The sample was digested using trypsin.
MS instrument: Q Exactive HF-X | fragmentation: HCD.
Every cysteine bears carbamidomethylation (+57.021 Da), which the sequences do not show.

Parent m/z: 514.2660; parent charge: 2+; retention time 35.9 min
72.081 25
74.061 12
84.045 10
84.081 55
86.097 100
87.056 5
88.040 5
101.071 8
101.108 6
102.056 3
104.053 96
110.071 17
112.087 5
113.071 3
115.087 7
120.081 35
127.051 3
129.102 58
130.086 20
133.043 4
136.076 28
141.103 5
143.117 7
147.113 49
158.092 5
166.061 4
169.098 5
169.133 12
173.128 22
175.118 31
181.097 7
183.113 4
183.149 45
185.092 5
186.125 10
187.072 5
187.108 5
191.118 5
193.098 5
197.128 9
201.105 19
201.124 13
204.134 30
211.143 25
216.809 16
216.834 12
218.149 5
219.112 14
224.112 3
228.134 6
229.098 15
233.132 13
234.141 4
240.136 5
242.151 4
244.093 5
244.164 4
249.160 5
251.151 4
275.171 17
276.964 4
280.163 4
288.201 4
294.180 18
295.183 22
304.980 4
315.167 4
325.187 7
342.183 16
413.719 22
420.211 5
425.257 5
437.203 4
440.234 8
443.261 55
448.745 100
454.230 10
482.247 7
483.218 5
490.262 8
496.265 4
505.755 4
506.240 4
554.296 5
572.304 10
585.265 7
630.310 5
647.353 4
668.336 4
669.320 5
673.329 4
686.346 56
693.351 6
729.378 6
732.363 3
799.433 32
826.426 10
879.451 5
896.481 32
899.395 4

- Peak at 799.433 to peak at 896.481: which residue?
  Between the peaks lies a gap of 97.048, matching proline (P), for which the residue mass is 97.053.

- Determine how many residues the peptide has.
  Length: 10 residues.

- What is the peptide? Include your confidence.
  1) MPINEPAAGK	confident, 99%

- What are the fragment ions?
  imm(L/I)	86.097
y9(2+)	448.745
imm(M)	104.053
y1-H2O	129.102
y7	686.346
y5	443.261
imm(K-NH3)	84.081
y1	147.113
int. PI-CO	183.149
y8	799.433
y9	896.481
y2	204.134
int. PI	211.143
y1-NH3	130.086
a2	201.105
y3	275.171
b3	342.183
b2	229.098
imm(E-H2O)	84.045
int. PINE	454.230
y6	572.304
y2-H2O	186.125
y9-NH3(2+)	440.234
int. PIN	325.187
b5	585.265
int. IN	228.134
imm(K)	101.108
y2-NH3	187.108
y9-NH3	879.451
int. NE	244.093
int. PA	169.098
int. PA-CO	141.103
imm(N)	87.056
y7-NH3	669.320
y6-H2O	554.296
y7-H2O	668.336
precursor-NH3(2+)	505.755
imm(E)	102.056

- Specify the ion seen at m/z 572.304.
  The peak at m/z 572.304 is y6: the last 6 residues (EPAAGK), charge 1+.